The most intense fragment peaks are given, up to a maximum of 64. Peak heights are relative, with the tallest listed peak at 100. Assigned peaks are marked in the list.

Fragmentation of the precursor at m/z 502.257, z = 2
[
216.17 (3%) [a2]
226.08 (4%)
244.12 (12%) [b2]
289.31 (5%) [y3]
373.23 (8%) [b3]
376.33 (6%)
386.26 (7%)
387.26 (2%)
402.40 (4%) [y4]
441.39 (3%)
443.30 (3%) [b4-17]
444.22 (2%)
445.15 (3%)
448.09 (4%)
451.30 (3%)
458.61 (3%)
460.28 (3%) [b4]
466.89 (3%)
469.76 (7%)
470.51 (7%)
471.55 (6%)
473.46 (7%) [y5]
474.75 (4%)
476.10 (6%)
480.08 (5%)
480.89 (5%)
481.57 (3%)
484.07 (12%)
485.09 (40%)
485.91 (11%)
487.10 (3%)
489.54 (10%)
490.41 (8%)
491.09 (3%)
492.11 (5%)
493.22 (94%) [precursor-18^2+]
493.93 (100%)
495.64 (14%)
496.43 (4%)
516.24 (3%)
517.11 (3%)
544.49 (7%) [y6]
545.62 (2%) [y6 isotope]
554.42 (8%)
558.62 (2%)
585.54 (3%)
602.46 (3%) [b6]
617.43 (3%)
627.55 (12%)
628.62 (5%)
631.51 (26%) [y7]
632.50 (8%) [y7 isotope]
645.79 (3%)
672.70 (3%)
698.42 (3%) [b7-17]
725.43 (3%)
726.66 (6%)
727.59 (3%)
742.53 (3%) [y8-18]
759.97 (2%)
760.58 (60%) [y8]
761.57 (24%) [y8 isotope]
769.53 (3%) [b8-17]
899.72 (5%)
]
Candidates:
1. NEESAALAAK - 0.99
Monoisotopic mass: 1002.4982 Da
Cleavages seen: 6 of 9
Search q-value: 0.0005
Species: Selaginella moellendorffii
Precursor neutral mass: 1002.499 Da
Order not fixed by the main ion series: N1-E2, A8-K10

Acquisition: Sample origin: Selaginella moellendorffii. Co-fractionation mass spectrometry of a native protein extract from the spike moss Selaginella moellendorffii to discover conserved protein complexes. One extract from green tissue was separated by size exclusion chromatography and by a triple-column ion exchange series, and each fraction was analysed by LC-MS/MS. Sample details: run type: fraction series; material: green tissue; extract: native protein extract, size exclusion chromatography; fraction: SEC fraction 06. Enzymatic digestion was performed using trypsin. The instrument in this experiment was Orbitrap Fusion Lumos. Expect fragment mass errors of up to 0.5 m/z.